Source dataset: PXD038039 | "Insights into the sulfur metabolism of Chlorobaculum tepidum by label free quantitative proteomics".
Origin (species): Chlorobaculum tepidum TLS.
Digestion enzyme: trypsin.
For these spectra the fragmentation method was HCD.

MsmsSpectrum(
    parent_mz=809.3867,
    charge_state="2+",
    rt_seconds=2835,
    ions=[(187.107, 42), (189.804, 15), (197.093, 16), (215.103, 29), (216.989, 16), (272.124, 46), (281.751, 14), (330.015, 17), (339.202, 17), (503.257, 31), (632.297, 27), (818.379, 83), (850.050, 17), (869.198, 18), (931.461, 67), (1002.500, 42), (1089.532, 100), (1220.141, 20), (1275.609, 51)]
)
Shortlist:
1) DVGAWSALWEAQER 0.99
Modifications: none
Monoisotopic mass: 1616.7583 Da
Error: +0.3 ppm
Explained intensity: 80%
Protein: mannose-1-phosphate guanylyltransferase (CT0309, Q8KFL7)
Observed mass: 1616.759 Da
Ions assigned: a2 = 187.11, b2-H2O = 197.09, b2 = 215.10, b3 = 272.12, y4 = 503.26, y5 = 632.30, y6 = 818.38, y7 = 931.46, y8 = 1002.50, y9 = 1089.53, y10 = 1275.61